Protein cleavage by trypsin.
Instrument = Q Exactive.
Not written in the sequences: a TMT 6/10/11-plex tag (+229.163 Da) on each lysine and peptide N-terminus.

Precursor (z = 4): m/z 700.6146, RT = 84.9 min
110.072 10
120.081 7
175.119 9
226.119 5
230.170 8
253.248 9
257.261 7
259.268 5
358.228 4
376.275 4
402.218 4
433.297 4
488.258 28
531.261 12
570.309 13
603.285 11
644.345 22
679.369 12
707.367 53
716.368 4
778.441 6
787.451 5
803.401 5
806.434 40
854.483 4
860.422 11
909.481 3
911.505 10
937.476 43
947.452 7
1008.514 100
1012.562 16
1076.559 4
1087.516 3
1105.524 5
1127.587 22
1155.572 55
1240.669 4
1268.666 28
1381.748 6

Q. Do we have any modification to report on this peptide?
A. No.

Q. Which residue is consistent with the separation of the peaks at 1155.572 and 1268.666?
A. The two peaks differ by 113.094; this matches leucine or isoleucine (L/I), residue mass 113.084.

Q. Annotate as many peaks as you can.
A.
1008.514 → b7
1155.572 → b8
707.367 → b4
937.476 → b6
806.434 → b5
1268.666 → b9
488.258 → y4
1127.587 → a8
570.309 → b3
679.369 → a4
603.285 → y5
860.422 → y8
110.072 → H immonium
175.119 → y1
230.170 → intact tag
947.452 → y9
120.081 → F immonium
1381.748 → b10
778.441 → a5
1105.524 → y11
803.401 → y7
716.368 → y6
358.228 → b1
1240.669 → a9
1087.516 → y11-H2O
909.481 → a6

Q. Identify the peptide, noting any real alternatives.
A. QPDHVMAFLLAELGTSGSLDGQQR (0.99)

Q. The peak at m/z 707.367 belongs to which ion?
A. That's b4 at m/z 707.367, in other words the first 4 residues (QPDH), charge 1+.